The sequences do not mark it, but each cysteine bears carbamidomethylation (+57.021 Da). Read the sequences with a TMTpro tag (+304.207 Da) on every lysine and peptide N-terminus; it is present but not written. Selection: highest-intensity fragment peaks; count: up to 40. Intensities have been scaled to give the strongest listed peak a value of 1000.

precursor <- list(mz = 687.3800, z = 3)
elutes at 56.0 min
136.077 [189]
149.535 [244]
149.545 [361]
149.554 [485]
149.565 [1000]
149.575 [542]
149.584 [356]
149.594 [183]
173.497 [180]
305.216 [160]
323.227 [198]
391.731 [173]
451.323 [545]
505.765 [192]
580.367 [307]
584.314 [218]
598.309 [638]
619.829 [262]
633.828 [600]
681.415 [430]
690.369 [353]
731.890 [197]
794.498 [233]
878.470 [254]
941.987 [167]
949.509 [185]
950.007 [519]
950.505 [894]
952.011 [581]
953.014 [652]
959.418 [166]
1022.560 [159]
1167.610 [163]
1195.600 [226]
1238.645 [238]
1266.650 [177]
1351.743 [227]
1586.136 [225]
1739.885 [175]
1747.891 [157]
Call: GRYEAEGQALTEK (confidence 0.98)
Mods: only the fixed ones | Elemental formula: C77[13C]14H148N20[15N]4O29 | Monoisotopic mass: 2059.1195 Da | Precursor mass error: -0.7 ppm | Share of listed intensity explained: 35% | Precursor neutral mass: 2059.118 Da | Order not shown by the fragments: G1-E6, G7-Q8
Interpreted peaks: y_1 +K = 451.323 | y_2 +E = 580.367 | y_3 +T = 681.415 | y_4 +L = 794.498 | b_6++ = 505.765 | b_8 +GQ = 1195.600 | b_8++ = 598.309 | b_9 +A = 1266.650 | b_9++ = 633.828 | b_10++ +L = 690.369 | b_11-H2O++ = 731.890 | a_8 = 1167.610 | a_9 = 1238.645 | Imm-Y = 136.077 | whole tag = 305.216

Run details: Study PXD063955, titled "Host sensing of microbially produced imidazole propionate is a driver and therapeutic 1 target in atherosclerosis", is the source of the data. The origin of the sample is Mus musculus. enzyme=trypsin. Measured on Orbitrap Fusion (HCD).